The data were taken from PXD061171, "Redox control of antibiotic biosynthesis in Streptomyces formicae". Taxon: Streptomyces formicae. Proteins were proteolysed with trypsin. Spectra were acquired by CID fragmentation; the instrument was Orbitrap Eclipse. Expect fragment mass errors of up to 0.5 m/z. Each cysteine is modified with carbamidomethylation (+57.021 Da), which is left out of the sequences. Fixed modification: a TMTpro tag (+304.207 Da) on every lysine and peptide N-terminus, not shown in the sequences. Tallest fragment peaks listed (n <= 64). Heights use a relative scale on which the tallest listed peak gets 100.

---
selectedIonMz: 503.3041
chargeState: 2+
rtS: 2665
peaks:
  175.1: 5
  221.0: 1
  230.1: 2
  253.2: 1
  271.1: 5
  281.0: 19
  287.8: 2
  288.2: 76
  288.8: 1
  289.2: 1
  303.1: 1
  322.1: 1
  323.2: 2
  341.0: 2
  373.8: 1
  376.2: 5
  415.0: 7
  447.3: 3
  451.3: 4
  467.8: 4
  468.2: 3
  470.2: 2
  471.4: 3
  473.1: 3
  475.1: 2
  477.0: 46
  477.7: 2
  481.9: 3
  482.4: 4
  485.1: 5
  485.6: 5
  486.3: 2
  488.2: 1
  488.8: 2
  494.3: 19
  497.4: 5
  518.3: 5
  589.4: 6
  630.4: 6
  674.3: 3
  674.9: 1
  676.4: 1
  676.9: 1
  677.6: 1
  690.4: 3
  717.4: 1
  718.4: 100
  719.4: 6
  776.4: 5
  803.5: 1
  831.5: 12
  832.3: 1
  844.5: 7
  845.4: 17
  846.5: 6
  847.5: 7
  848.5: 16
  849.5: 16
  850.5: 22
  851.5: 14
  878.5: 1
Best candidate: AAAAEIR, probability 65%; else AAAAELR, probability 30%
Interpreted peaks for the leading candidate: {"y1": 175.1, "y2": 288.2, "b1": 376.2, "b2": 447.3, "parent-H2O^2+": 494.3, "b3": 518.3, "b4": 589.4, "y6": 630.4, "a5": 690.4, "b5": 718.4, "b5 13C": 719.4, "b6": 831.5}